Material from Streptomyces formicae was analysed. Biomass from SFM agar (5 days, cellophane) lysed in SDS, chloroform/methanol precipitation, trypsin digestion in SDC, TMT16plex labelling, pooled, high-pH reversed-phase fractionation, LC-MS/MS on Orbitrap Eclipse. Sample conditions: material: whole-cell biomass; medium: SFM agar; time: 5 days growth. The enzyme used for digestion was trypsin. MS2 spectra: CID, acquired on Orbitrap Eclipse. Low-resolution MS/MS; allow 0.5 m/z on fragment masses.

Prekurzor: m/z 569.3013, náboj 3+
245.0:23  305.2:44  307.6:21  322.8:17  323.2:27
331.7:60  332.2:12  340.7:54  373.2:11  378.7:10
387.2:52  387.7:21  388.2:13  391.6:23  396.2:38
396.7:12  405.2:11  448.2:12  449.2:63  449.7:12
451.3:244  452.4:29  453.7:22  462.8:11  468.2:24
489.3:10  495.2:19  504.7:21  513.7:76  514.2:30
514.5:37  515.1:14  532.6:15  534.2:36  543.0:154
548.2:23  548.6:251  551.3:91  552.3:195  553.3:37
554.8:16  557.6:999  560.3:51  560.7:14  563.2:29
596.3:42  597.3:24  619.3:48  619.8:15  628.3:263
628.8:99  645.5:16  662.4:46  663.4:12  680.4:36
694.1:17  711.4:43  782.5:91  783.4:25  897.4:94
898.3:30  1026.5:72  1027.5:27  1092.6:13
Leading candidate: (tmtpro)-YGADADEQTK(tmtpro)
Confidence in the match: 0.99
Mods: a TMTpro tag on the N-terminus and a TMTpro tag on K10 | Elemental formula: C61[13C]14H118N14[15N]4O26 | Precursor mass error: +0.3 ppm | Backbone bonds with an ion: 8 of 9 | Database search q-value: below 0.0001 | From protein: Pup ligase PafA-like protein (KY5_1449c, A0A291Q4P5) | Protein positions: 329-338 | Taxon: Streptomyces formicae | Observed mass: 1704.882 Da
Interpreted peaks:
m/z 451.3: y1+
m/z 552.3: y2+
m/z 680.4: y3+
m/z 468.2: b1+
m/z 596.3: b3+
m/z 711.4: b4+
m/z 782.5: b5+
m/z 897.4: b6+
m/z 1026.5: b7+
m/z 513.7: b7++
m/z 628.3: b9++
m/z 662.4: y3-H2O+
m/z 452.4: y1+ isotope
m/z 553.3: y2+ isotope
m/z 663.4: y3-H2O+ isotope
m/z 783.4: b5+ isotope
m/z 898.3: b6+ isotope
m/z 1027.5: b7+ isotope